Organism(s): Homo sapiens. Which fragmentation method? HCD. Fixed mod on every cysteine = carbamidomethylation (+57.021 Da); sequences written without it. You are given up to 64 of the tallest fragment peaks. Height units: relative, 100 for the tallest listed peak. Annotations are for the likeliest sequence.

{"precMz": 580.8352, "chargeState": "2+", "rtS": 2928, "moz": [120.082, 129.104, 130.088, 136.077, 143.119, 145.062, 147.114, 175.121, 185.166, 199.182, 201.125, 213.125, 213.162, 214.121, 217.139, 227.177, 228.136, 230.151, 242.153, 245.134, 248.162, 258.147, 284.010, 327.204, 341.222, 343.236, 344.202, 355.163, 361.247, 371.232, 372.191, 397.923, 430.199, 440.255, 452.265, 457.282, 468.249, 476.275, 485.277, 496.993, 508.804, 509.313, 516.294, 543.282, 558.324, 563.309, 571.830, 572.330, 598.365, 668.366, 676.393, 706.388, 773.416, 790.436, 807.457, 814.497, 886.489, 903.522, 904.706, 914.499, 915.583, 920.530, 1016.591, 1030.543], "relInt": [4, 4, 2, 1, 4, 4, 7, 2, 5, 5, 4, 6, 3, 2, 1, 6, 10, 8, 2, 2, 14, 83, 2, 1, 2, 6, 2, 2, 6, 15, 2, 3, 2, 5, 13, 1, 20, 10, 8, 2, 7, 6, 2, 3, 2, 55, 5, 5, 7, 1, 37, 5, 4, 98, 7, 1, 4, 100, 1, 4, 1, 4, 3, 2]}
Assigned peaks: y8 = 903.522, y7 = 790.436, b3 = 258.147, y5 = 563.309, y6 = 676.393, b5-NH3 = 468.249, b4 = 371.232, y2 = 248.162, y8^2+ = 452.265, y4 = 476.275, internal-LN = 228.136, a3 = 230.151, b5 = 485.277, y1 = 147.114, b6 = 598.365, y9^2+ = 508.804, internal-IL = 227.177, y3-H2O = 343.236, y3 = 361.247, internal-IL-CO = 199.182, precursor-H2O^2+ isotope = 572.330, precursor-H2O^2+ = 571.830, y1-H2O = 129.104, y7-NH3 = 773.416, y8-NH3 = 886.489, b2 = 145.062, internal-LS = 201.125, internal-NLSD = 430.199, y1-NH3 = 130.088, internal-ILN = 341.222, a5 = 457.282, b7-NH3 = 668.366
Peptide matches:
1. SGILNLSDITK - 0.99
Modified residues: none
Precursor mass error: +9.5 ppm
Cleavages seen: 9 of 10
Source protein: Plasma kallikrein (KLKB1, P03952)
Species: Homo sapiens
Neutral mass: 1159.656 Da